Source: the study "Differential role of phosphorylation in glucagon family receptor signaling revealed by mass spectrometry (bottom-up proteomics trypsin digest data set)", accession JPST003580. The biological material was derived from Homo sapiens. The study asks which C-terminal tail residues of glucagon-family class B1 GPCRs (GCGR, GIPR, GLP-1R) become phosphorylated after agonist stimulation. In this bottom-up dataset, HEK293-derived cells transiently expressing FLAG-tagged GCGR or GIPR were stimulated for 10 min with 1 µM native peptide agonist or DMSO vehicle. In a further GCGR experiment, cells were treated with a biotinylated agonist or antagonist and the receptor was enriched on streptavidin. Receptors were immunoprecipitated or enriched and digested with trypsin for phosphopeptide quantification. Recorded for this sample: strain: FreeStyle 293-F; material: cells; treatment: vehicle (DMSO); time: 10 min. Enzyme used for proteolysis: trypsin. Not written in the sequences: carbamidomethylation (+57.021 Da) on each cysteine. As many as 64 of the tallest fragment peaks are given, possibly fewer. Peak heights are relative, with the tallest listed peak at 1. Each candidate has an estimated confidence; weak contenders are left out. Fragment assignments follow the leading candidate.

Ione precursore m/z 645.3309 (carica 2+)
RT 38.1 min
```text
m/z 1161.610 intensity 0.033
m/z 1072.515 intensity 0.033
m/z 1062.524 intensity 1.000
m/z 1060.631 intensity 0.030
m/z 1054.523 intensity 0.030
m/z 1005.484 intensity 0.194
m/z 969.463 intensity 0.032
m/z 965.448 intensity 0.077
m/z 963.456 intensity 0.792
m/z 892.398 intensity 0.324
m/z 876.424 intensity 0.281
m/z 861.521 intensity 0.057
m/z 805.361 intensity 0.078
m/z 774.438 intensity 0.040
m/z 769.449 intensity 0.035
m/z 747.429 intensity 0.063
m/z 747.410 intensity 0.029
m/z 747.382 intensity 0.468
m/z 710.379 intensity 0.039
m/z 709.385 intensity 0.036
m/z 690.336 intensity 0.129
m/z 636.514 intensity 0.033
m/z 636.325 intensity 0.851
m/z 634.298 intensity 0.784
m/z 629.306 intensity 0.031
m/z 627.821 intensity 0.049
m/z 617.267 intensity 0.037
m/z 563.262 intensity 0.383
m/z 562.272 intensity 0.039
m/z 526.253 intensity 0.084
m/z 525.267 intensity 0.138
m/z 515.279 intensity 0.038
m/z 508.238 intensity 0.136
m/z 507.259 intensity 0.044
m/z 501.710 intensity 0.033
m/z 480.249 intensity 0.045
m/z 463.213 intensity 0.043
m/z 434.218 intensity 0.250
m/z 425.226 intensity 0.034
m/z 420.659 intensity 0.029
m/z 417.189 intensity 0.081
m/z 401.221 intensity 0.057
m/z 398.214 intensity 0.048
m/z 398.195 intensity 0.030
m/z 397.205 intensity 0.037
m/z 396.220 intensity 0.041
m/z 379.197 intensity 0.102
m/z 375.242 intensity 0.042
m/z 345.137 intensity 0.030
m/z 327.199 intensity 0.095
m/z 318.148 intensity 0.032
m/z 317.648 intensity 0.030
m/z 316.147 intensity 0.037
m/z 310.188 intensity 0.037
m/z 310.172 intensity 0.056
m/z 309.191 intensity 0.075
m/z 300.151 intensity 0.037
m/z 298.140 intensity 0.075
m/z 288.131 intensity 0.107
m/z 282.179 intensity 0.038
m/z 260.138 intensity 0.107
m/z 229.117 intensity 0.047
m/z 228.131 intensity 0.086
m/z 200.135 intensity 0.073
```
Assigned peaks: {"y3": 434.218, "y4": 563.262, "y5": 634.298, "y6": 747.382, "y7": 876.424, "y8": 963.456, "y9": 1062.524, "b2": 228.131, "b3": 327.199, "y3-NH3": 417.189, "y5-NH3": 617.267, "b3-H2O": 309.191, "b3-NH3": 310.172, "b4-H2O": 396.220, "b4-NH3": 397.205, "b5-H2O": 525.267, "b5-NH3": 526.253, "b7-H2O": 709.385, "parent-H2O²⁺": 636.325, "internal VSE-H2O": 298.140, "internal VSE": 316.147}
Assignment: QVVSELAECVR
Match confidence: 99%
Other candidates: -
Mods: only the fixed ones | Elemental formula: C53H92N16O19S | Monoisotopic mass: 1288.6445 Da | Precursor error: +2.1 ppm | Explained intensity: 69% | Protein: Gem-associated protein 4 (GEMIN4, P57678) | Position in protein: 374-384 | Measured neutral mass: 1288.647 Da | Order taken from the database: Q1-V2, C9-R11